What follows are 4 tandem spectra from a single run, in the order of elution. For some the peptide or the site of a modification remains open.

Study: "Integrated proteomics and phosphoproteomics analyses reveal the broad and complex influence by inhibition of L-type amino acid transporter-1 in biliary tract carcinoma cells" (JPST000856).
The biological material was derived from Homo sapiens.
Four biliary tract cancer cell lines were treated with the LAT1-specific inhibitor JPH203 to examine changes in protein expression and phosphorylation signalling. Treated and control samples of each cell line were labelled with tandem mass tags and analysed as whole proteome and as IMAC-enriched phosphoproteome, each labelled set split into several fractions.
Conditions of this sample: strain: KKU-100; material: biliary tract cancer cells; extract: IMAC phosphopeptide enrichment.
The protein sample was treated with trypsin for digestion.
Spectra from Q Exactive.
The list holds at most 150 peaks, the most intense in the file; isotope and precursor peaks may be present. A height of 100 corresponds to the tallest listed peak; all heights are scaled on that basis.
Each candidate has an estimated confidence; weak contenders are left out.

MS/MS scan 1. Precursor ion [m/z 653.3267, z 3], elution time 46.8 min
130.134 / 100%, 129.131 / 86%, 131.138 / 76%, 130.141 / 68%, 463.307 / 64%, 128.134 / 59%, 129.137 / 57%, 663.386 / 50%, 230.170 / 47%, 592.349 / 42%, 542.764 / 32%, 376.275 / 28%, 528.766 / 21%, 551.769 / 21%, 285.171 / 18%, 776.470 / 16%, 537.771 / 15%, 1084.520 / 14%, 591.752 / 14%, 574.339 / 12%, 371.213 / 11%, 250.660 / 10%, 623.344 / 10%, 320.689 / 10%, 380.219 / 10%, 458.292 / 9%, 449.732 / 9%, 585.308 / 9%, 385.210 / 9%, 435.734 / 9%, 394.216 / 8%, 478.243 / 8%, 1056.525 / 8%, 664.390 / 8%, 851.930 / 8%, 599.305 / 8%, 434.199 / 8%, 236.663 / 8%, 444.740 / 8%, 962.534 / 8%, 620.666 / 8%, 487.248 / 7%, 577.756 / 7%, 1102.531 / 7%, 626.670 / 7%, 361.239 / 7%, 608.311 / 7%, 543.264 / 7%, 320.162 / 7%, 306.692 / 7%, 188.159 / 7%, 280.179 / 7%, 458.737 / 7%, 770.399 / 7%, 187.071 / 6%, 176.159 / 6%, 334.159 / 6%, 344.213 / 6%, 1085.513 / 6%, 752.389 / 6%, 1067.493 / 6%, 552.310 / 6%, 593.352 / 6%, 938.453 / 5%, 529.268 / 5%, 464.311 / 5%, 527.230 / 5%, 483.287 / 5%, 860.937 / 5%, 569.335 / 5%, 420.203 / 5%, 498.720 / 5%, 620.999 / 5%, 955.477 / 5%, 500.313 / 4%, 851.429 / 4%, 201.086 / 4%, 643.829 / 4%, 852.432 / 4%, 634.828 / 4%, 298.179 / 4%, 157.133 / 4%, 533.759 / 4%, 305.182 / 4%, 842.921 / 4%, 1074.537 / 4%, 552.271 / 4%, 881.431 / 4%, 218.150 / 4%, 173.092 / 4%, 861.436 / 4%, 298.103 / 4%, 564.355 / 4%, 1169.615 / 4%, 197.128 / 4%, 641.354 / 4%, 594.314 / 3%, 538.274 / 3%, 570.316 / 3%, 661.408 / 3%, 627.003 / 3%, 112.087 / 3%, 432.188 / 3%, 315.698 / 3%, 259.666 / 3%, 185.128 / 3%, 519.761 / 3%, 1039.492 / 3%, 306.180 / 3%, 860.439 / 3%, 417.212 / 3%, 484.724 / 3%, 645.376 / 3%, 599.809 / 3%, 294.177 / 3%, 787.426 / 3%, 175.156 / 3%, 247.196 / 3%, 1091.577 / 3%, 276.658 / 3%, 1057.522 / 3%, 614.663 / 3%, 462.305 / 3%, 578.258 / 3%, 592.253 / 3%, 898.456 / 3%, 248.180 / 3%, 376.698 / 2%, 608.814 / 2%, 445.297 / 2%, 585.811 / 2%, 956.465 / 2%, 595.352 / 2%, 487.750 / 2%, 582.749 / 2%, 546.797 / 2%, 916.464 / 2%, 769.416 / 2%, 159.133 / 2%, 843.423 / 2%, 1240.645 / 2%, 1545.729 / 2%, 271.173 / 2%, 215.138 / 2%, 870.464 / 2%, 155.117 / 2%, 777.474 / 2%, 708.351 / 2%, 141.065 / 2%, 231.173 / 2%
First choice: (tmt)-NRS(ph)AEEGELAESK(tmt)
Posterior probability: 99%
Monoisotopic mass: 1956.9559 Da
Error: +1.2 ppm
Bonds covered: 11 of 12
Peak assignments: 130.134 is reporter | 129.131 is reporter | 131.138 is reporter | 130.141 is reporter | 463.307 is y2 | 128.134 is reporter | 129.137 is reporter | 663.386 is y4 | 230.170 is intact tag | 592.349 is y3 | 542.764 is b8-H3PO4++ | 376.275 is y1 | 285.171 is b3-H3PO4++ | 776.470 is y5 | 1084.520 is b8-H3PO4 | 591.752 is b8++ | 574.339 is y3-H2O | 250.660 is b2++ | 320.689 is b4-H3PO4++ | 449.732 is b6-H3PO4++ | 385.210 is b5-H3PO4++ | 478.243 is b7-H3PO4++ | 664.390 is y4 M+1 | 599.305 is b9-H3PO4++ | 434.199 is b5++ | 962.534 is y7 | 620.666 is parent-H3PO4+++ | 543.264 is b8-H3PO4++ M+1 | 187.071 is EG internal | 334.159 is b3++ | 344.213 is b1 | 593.352 is y3 M+1 | 464.311 is y2 M+1 | 527.230 is b7++ | 483.287 is b2-NH3 | 569.335 is b3-H3PO4 | 498.720 is b6++ | 620.999 is parent-H3PO4+++ M+1 | 955.477 is b7-H3PO4 | 500.313 is b2 | 201.086 is AE internal | 634.828 is b10-H3PO4++ | 157.133 is LA-CO internal | 173.092 is AE-CO internal | 112.087 is imm R-NH3 | 185.128 is LA internal | 645.376 is y4-H2O | 599.809 is b9-H3PO4++ M+1 | 1091.577 is y8 | 592.253 is b8++ M+1 | 898.456 is b6-H3PO4 | 445.297 is y2-H2O | 582.749 is b8-H2O++ | 769.416 is b5-H3PO4 | 777.474 is y5 M+1 | 231.173 is intact tag M+1

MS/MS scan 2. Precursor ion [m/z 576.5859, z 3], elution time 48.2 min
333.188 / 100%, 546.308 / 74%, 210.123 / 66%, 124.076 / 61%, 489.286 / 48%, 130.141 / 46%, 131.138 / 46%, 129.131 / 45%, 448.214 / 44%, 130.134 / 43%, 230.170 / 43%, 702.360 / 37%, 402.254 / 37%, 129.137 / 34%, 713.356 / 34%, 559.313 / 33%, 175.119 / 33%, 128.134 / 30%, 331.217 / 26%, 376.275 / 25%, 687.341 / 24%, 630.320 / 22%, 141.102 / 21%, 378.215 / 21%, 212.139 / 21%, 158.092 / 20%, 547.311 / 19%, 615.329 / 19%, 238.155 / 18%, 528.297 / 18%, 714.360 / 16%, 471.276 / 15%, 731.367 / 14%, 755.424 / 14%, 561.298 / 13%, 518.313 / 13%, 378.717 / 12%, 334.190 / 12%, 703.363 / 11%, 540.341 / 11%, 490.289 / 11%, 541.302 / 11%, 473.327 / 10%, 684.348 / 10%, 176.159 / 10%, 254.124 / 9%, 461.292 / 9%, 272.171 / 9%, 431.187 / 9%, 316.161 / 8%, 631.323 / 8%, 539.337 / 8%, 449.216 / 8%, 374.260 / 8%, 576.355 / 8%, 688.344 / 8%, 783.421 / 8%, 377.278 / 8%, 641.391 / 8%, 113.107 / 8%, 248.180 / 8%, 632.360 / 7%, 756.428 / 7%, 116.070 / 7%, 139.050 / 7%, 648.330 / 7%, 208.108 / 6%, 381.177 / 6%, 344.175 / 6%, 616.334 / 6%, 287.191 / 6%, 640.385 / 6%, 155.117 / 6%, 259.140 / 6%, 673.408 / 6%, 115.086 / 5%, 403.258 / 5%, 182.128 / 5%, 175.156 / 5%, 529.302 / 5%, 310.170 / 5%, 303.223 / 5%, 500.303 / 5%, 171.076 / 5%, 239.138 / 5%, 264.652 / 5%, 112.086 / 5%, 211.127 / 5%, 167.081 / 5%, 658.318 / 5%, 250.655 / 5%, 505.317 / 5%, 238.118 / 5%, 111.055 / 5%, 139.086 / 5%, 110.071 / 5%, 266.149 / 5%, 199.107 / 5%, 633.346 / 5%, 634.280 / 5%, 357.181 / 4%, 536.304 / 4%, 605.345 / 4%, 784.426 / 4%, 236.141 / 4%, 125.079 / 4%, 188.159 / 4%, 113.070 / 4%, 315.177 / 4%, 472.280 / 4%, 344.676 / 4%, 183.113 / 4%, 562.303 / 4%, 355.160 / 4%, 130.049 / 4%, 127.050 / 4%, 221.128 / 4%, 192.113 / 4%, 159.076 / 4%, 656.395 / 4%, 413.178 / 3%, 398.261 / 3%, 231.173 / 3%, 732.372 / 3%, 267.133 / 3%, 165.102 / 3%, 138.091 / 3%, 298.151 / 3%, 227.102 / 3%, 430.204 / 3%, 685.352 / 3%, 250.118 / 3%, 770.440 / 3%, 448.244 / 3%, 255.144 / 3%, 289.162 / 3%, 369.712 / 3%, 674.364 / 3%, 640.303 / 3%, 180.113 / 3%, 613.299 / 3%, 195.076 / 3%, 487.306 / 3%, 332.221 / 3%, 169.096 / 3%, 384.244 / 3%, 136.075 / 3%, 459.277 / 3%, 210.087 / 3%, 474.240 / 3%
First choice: (tmt)-TASGSS(ph)VT(ph)SLDGTR
Posterior probability: 60%
Also possible: (tmt)-TASGSS(ph)VTS(ph)LDGTR, 25%; (tmt)-TASGS(ph)SVT(ph)SLDGTR, 10%
Peak assignments (top candidate): 333.188 is y3 | 546.308 is b4 | 489.286 is b3 | 130.141 is reporter | 131.138 is reporter | 129.131 is reporter | 448.214 is y4 | 130.134 is reporter | 230.170 is intact tag | 702.360 is b6-H3PO4 | 402.254 is b2 | 129.137 is reporter | 175.119 is y1 | 128.134 is reporter | 331.217 is b1 | 630.320 is y6-H2O | 158.092 is y1-NH3 | 547.311 is b4 M+1 | 615.329 is b5-H2O | 528.297 is b4-H2O | 471.276 is b3-H2O | 731.367 is y7-H3PO4 | 561.298 is y5 | 518.313 is a4 | 334.190 is y3 M+1 | 703.363 is b6-H3PO4 M+1 | 490.289 is b3 M+1 | 461.292 is a3 | 431.187 is y4-NH3 | 316.161 is y3-NH3 | 631.323 is y6-H2O M+1 | 449.216 is y4 M+1 | 374.260 is a2 | 648.330 is y6 | 616.334 is b5-H2O M+1 | 259.140 is y2-NH3 | 403.258 is b2 M+1 | 529.302 is b4-H2O M+1 | 303.223 is a1 | 112.086 is imm R-NH3 | 633.346 is b5 | 605.345 is a5 | 315.177 is y3-H2O | 472.280 is b3-H2O M+1 | 562.303 is y5 M+1 | 159.076 is AS internal | 231.173 is intact tag M+1 | 732.372 is y7-H3PO4 M+1 | 430.204 is y4-H2O | 332.221 is b1 M+1 | 384.244 is b2-H2O

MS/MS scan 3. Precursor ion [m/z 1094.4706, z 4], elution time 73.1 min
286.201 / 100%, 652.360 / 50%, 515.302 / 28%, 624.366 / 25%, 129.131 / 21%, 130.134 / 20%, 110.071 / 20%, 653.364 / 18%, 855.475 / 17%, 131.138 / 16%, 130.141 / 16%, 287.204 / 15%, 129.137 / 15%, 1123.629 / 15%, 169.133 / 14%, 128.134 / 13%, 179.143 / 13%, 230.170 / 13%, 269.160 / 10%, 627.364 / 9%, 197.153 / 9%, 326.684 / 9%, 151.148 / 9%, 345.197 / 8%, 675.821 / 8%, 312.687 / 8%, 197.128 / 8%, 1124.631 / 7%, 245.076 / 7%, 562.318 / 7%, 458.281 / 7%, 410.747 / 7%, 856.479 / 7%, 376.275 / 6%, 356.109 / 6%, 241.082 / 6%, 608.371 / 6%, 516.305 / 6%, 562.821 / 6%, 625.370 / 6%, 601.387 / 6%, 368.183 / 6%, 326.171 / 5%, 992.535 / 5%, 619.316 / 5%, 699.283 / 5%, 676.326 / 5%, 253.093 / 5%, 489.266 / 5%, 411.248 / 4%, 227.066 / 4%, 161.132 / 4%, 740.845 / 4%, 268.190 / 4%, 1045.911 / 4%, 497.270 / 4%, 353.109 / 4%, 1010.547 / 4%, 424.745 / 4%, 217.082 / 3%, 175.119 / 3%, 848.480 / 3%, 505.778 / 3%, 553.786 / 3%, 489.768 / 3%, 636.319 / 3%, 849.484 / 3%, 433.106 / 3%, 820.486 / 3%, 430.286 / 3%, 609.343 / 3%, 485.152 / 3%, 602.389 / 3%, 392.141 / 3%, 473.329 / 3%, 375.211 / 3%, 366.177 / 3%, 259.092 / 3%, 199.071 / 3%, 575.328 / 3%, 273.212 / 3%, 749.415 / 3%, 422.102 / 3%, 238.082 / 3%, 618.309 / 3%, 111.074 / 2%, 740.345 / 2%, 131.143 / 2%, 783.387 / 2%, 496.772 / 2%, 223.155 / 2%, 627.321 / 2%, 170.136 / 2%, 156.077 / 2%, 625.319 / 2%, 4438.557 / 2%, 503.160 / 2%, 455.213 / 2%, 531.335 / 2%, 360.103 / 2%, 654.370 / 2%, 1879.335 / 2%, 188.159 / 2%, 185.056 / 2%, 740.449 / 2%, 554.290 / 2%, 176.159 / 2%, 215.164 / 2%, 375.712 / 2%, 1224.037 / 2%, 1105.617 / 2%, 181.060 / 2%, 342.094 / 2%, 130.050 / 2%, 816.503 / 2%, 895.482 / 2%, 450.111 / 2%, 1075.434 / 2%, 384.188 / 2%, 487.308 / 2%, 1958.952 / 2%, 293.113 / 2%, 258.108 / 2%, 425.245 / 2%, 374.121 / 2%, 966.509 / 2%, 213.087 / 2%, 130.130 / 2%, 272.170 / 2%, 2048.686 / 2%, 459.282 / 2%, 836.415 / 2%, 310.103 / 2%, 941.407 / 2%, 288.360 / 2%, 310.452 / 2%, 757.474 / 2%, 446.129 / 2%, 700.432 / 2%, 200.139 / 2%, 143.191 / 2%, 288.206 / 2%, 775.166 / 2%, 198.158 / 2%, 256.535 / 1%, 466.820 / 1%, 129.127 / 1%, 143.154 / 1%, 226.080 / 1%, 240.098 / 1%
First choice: (tmt)-DLGHPVEEEDELESGDQEDEDDES(ph)EDPGK(tmt)DLDHI
Posterior probability: 80%
Also possible: (tmt)-DLGHPVEEEDELES(ph)GDQEDEDDESEDPGK(tmt)DLDHI, 5%
Peak assignments (top candidate): 652.360 is b4 | 515.302 is b3 | 624.366 is a4 | 129.131 is reporter | 130.134 is reporter | 110.071 is imm H | 653.364 is b4 M+1 | 855.475 is PGK(tmt)DLD internal | 131.138 is reporter | 130.141 is reporter | 129.137 is reporter | 1123.629 is y8 | 128.134 is reporter | 230.170 is intact tag | 269.160 is y2 | 627.364 is DPGK(tmt) internal | 326.684 is b4++ | 345.197 is b1 | 675.821 is b10++ | 1124.631 is y8 M+1 | 562.318 is y8++ | 458.281 is b2 | 856.479 is PGK(tmt)DLD internal M+1 | 356.109 is EED-H2O internal | 516.305 is b3 M+1 | 562.821 is y8++ M+1 | 625.370 is a4 M+1 | 326.171 is PVE internal | 699.283 is PVEEED internal | 676.326 is b10++ M+1 | 489.266 is b7++ | 740.845 is b11++ M+1 | 497.270 is y4 | 424.745 is b6++ | 848.480 is b6 | 553.786 is b8++ | 489.768 is b7++ M+1 | 849.484 is b6 M+1 | 820.486 is a6 | 430.286 is a2 | 375.211 is b5++ | 366.177 is y3-H2O | 749.415 is b5 | 618.309 is b9++ | 111.074 is imm H M+1 | 740.345 is b11++ | 131.143 is reporter | 783.387 is y12-H3PO4++ | 503.160 is EEED internal | 455.213 is PVEE internal | 360.103 is DED internal | 654.370 is b4 M+2 | 740.449 is PGK(tmt)DL internal | 554.290 is b8++ M+1 | 375.712 is b5++ M+1 | 1105.617 is y8-H2O | 342.094 is DED-H2O internal | 384.188 is y3 | 487.308 is a3 | 425.245 is b6++ M+1 | 374.121 is EED internal | 130.130 is reporter | 459.282 is b2 M+1 | 129.127 is reporter

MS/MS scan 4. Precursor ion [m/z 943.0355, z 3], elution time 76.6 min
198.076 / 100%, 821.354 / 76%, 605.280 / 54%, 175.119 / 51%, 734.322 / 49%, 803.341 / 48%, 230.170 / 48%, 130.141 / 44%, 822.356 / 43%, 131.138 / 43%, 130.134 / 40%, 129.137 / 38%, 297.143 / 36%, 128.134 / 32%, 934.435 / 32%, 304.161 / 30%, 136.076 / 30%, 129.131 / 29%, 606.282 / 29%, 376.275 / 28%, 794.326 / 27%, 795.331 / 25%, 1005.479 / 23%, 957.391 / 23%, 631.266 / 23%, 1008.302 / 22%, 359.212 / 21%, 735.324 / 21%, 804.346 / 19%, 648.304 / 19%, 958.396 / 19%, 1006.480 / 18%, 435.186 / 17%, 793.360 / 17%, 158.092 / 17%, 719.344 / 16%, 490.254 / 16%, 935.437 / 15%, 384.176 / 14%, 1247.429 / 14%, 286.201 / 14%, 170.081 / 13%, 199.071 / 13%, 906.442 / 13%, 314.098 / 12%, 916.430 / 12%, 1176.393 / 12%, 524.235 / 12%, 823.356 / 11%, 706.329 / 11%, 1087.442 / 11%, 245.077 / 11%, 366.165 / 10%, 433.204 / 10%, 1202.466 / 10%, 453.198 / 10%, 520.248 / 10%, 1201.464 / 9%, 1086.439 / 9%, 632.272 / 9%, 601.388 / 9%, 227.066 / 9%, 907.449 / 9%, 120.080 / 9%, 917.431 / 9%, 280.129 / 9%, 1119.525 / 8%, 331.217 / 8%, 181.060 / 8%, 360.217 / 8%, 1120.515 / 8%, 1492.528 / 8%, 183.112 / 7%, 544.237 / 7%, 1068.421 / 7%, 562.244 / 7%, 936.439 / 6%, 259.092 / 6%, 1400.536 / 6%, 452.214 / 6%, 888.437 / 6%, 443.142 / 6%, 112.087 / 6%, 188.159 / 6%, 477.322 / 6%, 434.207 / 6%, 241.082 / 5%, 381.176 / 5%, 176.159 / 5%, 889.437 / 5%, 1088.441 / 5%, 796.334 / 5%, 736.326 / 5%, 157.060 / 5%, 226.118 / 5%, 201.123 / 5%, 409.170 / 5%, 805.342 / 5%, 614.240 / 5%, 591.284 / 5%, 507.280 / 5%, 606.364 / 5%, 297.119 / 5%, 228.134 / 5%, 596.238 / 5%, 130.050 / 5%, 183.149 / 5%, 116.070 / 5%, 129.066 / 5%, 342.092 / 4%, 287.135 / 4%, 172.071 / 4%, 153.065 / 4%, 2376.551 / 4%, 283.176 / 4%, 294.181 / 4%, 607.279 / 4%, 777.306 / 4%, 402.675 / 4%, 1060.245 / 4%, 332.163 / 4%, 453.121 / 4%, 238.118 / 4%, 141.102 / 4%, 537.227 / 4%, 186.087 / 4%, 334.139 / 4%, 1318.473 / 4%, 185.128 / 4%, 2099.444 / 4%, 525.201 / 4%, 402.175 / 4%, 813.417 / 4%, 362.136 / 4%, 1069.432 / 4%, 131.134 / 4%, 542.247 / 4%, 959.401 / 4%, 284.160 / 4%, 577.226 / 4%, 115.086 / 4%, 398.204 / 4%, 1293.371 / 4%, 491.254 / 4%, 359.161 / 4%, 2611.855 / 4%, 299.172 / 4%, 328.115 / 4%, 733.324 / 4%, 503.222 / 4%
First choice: (tmt)-EMDESLANLS(ph)EDEYYS(ph)EEER
Posterior probability: 99%
Monoisotopic mass: 2826.0707 Da
Error: +4.9 ppm
Bonds covered: 12 of 19
Peak assignments: 821.354 is b5 | 605.280 is b3 | 175.119 is y1 | 734.322 is b4 | 803.341 is b5-H2O | 230.170 is intact tag | 130.141 is reporter | 822.356 is b5 M+1 | 131.138 is reporter | 130.134 is reporter | 129.137 is reporter | 128.134 is reporter | 934.435 is b6 | 304.161 is y2 | 136.076 is imm Y | 129.131 is reporter | 606.282 is b3 M+1 | 794.326 is y6-H3PO4 | 795.331 is y6-H3PO4 M+1 | 1005.479 is b7 | 957.391 is y7-H3PO4 | 631.266 is y5-H3PO4 | 359.212 is b1 | 735.324 is b4 M+1 | 804.346 is b5-H2O M+1 | 958.396 is y7-H3PO4 M+1 | 1006.480 is b7 M+1 | 793.360 is a5 | 158.092 is y1-NH3 | 490.254 is b2 | 935.437 is b6 M+1 | 906.442 is a6 | 916.430 is b6-H2O | 823.356 is b5 M+2 | 706.329 is a4 | 1087.442 is y8-H3PO4 M+1 | 245.077 is DE internal | 433.204 is y3 | 1202.466 is y9-H3PO4 M+1 | 1201.464 is y9-H3PO4 | 1086.439 is y8-H3PO4 | 632.272 is y5-H3PO4 M+1 | 227.066 is DE-H2O internal | 907.449 is a6 M+1 | 917.431 is b6-H2O M+1 | 1119.525 is b8 | 331.217 is a1 | 360.217 is b1 M+1 | 183.112 is SL-H2O internal | 544.237 is y4-H2O | 562.244 is y4 | 936.439 is b6 M+2 | 259.092 is EE internal | 112.087 is imm R-NH3 | 434.207 is y3 M+1 | 241.082 is EE-H2O internal | 1088.441 is y8-H3PO4 M+2 | 796.334 is y6-H3PO4 M+2 | 736.326 is b4 M+2 | 201.123 is SL internal | 805.342 is b5-H2O M+2 | 228.134 is NL internal | 287.135 is y2-NH3 | 607.279 is b3 M+2 | 186.087 is AN internal | 185.128 is LA internal | 131.134 is reporter | 959.401 is y7-H3PO4 M+2 | 491.254 is b2 M+1 | 299.172 is LAN internal